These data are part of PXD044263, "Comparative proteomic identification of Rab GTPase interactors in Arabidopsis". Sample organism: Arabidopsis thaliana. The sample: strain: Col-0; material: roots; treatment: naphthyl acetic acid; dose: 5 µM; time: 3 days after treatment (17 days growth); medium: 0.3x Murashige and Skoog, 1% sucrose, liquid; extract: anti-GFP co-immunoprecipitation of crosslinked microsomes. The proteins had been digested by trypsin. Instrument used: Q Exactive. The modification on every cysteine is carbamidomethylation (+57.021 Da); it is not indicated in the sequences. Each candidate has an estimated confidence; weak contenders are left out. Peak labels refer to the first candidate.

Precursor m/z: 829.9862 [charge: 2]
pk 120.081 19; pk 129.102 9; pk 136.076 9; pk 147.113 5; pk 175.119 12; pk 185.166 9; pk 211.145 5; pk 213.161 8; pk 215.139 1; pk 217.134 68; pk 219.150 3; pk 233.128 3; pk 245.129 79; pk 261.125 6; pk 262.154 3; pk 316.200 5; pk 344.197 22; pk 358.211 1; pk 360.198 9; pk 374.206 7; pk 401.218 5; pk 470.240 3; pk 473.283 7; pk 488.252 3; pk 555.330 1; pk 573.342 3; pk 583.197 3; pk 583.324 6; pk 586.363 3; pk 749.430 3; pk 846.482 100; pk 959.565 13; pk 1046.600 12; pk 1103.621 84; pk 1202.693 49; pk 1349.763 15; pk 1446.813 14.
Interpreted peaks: imm F = 120.081 | imm Y = 136.076 | y1 = 175.119 | a2 = 185.166 | internal LP = 211.145 | b2 = 213.161 | internal PF-CO = 217.134 | internal PY-CO = 233.128 | internal PF = 245.129 | internal PY = 261.125 | internal PFV = 344.197 | internal LPF = 358.211 | y3 = 360.198 | internal LPY = 374.206 | internal PFVG = 401.218 | y4 = 473.283 | internal PFVGS = 488.252 | y5 = 586.363 | y6 = 749.430 | y7 = 846.482 | y8 = 959.565 | y9 = 1046.600 | y10 = 1103.621 | y11 = 1202.693 | y12 = 1349.763 | y13 = 1446.813
Proposed peptide: VLPFVGSLPYLIANR
Match confidence: 0.99
Modified residues: none
Precursor error: +1.4 ppm
Intensity explained: 93%
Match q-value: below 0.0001
Measured neutral mass: 1657.958 Da
Residues whose order the peaks leave open: V1-L2, A13-N14